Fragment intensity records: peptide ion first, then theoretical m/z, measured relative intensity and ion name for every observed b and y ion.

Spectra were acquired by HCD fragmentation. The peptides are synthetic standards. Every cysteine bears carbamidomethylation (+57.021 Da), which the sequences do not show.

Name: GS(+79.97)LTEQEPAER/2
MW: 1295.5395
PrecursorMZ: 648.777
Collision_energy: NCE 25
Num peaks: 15
175.119 12 y1
304.162 4 y2
375.199 4 y3
439.159 6 b4
472.251 100 y4
480.225 9 y8 2+
536.767 9 y9 2+
568.201 4 b5
601.294 65 y5
696.260 2 b6
729.353 66 y6
825.303 8 b7
858.395 60 y7
959.443 54 y8
1122.435 2 b10

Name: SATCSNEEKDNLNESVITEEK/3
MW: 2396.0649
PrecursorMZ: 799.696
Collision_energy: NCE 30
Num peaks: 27
147.113 24 y1
159.076 70 b2
260.124 36 b3
276.155 42 y2
405.198 18 y3
420.155 6 b4
506.246 97 y4
618.743 12 b11 2+
619.330 85 y5
675.286 12 b12 2+
718.398 39 y6
759.886 18 y13 2+
805.430 100 y7
824.407 21 y14 2+
888.929 9 y15 2+
934.473 73 y8
945.950 27 y16 2+
989.466 85 y17 2+
1048.516 97 y9
1061.466 24 b19 2+
1069.481 64 y18 2+
1120.005 42 y19 2+
1122.437 15 b10
1161.600 12 y10
1236.480 18 b11
1275.643 6 y11
1390.670 9 y12

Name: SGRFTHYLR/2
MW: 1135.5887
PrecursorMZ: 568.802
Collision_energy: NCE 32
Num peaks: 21
145.061 7 b2
175.119 100 y1
288.203 13 y2
294.666 3 y4 2+
301.162 23 b3
343.672 27 b6 2+
345.190 2 y5 2+
418.724 7 y6 2+
425.204 38 b7 2+
448.230 2 b4
451.266 19 y3
481.746 19 b8 2+
496.775 6 y7 2+
525.286 5 y8 2+
549.278 6 b5
588.325 29 y4
686.337 35 b6
689.373 26 y5
836.441 39 y6
849.400 23 b7
962.484 32 b8

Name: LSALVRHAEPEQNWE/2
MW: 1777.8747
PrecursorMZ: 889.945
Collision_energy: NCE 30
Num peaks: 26
148.060 3 y1
201.123 2 b2
272.160 5 b3
334.140 10 y2
385.245 4 b4
448.183 5 y3
489.280 8 b9 2+
537.806 2 b10 2+
576.241 6 y4
602.328 9 b11 2+
640.414 13 b6
666.357 17 b12 2+
723.378 41 b13 2+
777.473 11 b7
789.887 2 y13 2+
816.418 19 b14 2+
833.403 3 y14 2+
848.510 21 b8
977.553 100 b9
1074.605 4 b10
1139.475 2 y9
1203.648 16 b11
1295.576 5 y10
1331.707 9 b12
1394.645 3 y11
1445.750 9 b13

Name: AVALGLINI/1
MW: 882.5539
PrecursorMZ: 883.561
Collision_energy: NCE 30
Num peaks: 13
171.113 14 b2
242.150 64 b3
246.145 24 y2
355.234 56 b4
359.229 10 y3
412.255 81 b5
472.313 2 y4
525.340 100 b6
529.334 2 y5
638.424 14 b7
642.419 4 y6
713.456 3 y7
752.466 3 b8

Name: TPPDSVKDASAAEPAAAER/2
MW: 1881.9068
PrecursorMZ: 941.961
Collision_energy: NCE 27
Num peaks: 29
175.119 19 y1
199.108 35 b2
375.199 10 y3
411.187 9 b4
498.219 10 b5
597.288 33 b6
614.326 78 y6
643.820 12 y13 2+
725.383 12 b7
736.871 25 y15 2+
743.368 22 y7
814.405 28 y8
840.410 22 b8
842.910 71 y17 2+
885.442 29 y9
891.437 100 y18 2+
911.447 29 b9
972.474 35 y10
998.479 9 b10
1043.512 39 y11
1069.516 10 b11
1140.553 12 b12
1158.539 64 y12
1269.596 45 b13
1286.634 67 y13
1385.702 12 y14
1472.734 9 y15
1587.761 9 y16
1684.814 42 y17

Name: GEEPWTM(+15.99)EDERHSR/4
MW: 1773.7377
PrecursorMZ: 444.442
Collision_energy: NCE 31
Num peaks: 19
175.119 19 y1
187.071 65 b2
200.109 2 y3 2+
228.789 2 y5 3+
262.151 4 y2
278.159 11 y4 2+
316.114 6 b3
342.680 100 y5 2+
392.840 5 y9 3+
399.210 8 y3
400.194 17 y6 2+
454.867 2 y10 3+
464.715 43 y7 2+
487.218 29 y11 3+
530.232 2 y12 3+
538.233 48 y8 2+
588.757 76 y9 2+
681.796 40 y10 2+
684.354 4 y5

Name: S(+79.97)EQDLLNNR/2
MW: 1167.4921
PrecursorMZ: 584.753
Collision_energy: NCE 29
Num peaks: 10
175.119 10 y1
289.162 12 y2
403.205 55 y3
436.733 6 y7 2+
516.289 75 y4
540.134 4 b4
629.373 39 y5
744.400 100 y6
872.458 20 y7
1001.501 4 y8

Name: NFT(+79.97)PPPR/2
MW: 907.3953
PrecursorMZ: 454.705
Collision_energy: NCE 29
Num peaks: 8
175.119 6 y1
233.642 14 y4 2+
262.119 7 b2
272.172 6 y2
369.224 27 y3
443.133 10 b3
466.277 100 y4
647.291 4 y5

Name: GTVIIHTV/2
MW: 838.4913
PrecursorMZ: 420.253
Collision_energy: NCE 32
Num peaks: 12
110.071 63 H immonium
118.086 11 y1
159.076 39 b2
219.134 16 y2
258.145 7 b3
291.684 3 y5 2+
356.193 100 y3
361.713 2 b7 2+
371.229 2 b4
469.277 47 y4
582.361 58 y5
681.429 21 y6

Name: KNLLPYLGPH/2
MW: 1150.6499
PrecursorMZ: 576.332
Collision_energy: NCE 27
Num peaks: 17
156.077 10 y1
243.145 7 b2
253.130 13 y2
310.151 22 y3
356.229 12 b3
423.235 10 y4
469.313 32 b4
566.366 2 b5
586.298 5 y5
683.351 100 y6
729.429 3 b6
796.435 21 y7
842.513 7 b7
899.535 8 b8
909.519 15 y8
996.588 2 b9
1023.562 29 y9

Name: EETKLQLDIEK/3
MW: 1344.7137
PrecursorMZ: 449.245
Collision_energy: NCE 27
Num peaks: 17
147.113 27 y1
195.123 3 y3 2+
252.637 5 y4 2+
259.092 5 b2
276.155 31 y2
309.179 10 y5 2+
373.208 3 y6 2+
389.239 42 y3
429.750 7 y7 2+
493.798 44 y8 2+
504.266 100 y4
544.322 87 y9 2+
608.843 5 y10 2+
617.350 87 y5
729.378 12 b6
745.409 17 y6
858.493 33 y7

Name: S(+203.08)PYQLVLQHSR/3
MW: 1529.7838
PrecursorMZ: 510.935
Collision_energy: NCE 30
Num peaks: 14
175.119 14 y1
262.151 19 y2
399.210 39 y3
426.756 4 y7 2+
490.785 12 y8 2+
527.268 45 y4
572.317 35 y9 2+
620.844 31 y10 2+
635.327 4 b9 2+
640.353 91 y5
739.421 100 y6
852.505 95 y7
980.564 53 y8
1143.627 34 y9